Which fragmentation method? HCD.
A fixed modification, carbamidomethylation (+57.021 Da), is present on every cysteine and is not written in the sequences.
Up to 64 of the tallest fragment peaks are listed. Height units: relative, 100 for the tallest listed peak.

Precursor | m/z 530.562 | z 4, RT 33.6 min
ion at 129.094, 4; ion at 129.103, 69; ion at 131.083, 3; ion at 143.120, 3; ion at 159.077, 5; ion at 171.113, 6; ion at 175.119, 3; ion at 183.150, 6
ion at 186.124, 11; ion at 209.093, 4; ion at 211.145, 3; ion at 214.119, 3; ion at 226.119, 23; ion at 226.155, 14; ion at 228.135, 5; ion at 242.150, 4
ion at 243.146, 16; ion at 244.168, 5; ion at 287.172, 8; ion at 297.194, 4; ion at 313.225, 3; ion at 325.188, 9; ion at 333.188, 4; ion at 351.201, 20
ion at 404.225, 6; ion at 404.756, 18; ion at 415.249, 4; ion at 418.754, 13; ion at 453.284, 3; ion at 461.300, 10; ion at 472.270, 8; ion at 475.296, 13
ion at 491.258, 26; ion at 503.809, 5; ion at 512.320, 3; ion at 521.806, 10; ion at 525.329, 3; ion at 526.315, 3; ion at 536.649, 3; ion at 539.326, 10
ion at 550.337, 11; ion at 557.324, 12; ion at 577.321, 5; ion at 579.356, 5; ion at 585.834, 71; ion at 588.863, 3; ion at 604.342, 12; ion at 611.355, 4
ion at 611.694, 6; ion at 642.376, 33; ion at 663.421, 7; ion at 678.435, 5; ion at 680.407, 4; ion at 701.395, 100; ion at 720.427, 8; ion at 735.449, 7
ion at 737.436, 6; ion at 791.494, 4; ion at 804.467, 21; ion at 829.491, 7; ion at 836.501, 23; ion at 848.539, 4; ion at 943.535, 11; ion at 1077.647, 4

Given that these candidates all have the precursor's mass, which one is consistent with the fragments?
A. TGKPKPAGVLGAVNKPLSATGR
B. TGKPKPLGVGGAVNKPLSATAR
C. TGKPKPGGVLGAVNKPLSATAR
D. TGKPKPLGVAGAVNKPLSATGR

A; TGKPKPAGVLGAVNKPLSATGR. Matched b and y ions: 31 for A, 7 for B, 7 for C and 25 for D.

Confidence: very strong, 99%
Annotated peaks:
175.119 → y(1) +R
333.188 → y(3) +TG
404.225 → y(4) +A
491.258 → y(5) +S
604.342 → y(6) +L
701.395 → y(7) +P
351.201 → y(7)(2+)
829.491 → y(8) +K
415.249 → y(8)(2+)
943.535 → y(9) +N
472.270 → y(9)(2+)
521.806 → y(10)(2+) +V
557.324 → y(11)(2+) +A
585.834 → y(12)(2+) +G
642.376 → y(13)(2+) +L
720.427 → y(15)(2+) +GV
804.467 → y(17)(2+) +PA
536.649 → y(17)(3+)
611.694 → y(19)(3+) +PK
159.077 → b(2) +TG
287.172 → b(3) +K
512.320 → b(5) +PK
680.407 → b(7) +PA
737.436 → b(8) +G
836.501 → b(9) +V
418.754 → b(9)(2+)
475.296 → b(10)(2+) +L
503.809 → b(11)(2+) +G
1077.647 → b(12) +A
539.326 → b(12)(2+)
588.863 → b(13)(2+) +V
577.321 → y(12)-17(2+)
131.083 → a(2)
143.120 → int. LG-28
171.113 → int. LG
183.150 → int. PL-28
186.124 → int. GK
211.145 → int. PL
214.119 → int. VN
226.119 → int. PAG
226.155 → int. KP
228.135 → int. AGV
242.150 → int. LGA
243.146 → int. NK
297.194 → int. KPA
325.188 → int. PAGV
453.284 → int. NKPL
550.337 → int. PKPAGV